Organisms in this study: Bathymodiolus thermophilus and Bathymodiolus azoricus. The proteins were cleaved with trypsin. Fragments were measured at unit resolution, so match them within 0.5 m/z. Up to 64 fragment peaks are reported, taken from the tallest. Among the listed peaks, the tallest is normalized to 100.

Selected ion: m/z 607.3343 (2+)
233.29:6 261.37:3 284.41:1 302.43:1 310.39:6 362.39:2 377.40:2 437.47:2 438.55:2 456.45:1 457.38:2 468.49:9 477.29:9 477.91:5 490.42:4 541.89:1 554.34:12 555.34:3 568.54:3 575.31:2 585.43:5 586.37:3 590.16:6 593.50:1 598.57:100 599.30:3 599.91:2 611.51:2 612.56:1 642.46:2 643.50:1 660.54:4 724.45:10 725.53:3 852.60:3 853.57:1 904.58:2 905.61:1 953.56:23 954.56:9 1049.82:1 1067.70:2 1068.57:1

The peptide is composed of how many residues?
Peptide length = 10 residues.

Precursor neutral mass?
1212.654 Da. Working: subtract the proton mass 1.00728 from the m/z, then multiply by 2.

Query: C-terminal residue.
K = lysine.

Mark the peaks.
310.39 is y_2, 554.34 is y_4, 724.45 is y_6, 852.60 is y_7, 953.56 is y_8, 477.29 is y_8++, 261.37 is b_2, 490.42 is b_4, 660.54 is b_6, 1067.70 is b_9, 468.49 is y_8-H2O++, 585.43 is b_5-H2O, 642.46 is b_6-H2O, 233.29 is a_2, 598.57 is precursor-H2O++, 555.34 is y_4 M+1, 725.53 is y_6 M+1, 853.57 is y_7 M+1, 954.56 is y_8 M+1, 1068.57 is b_9 M+1

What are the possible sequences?
* LFTQLGPFYK	near certain, 99%

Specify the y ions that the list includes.
y2, y4, y6, y7 and y8.

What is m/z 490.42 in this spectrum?
The ion at m/z 490.42 is b_4, corresponding to the first 4 residues (LFTQ), charge 1+.

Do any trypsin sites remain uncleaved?
No, none.

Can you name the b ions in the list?
b2, b4, b6 and b9.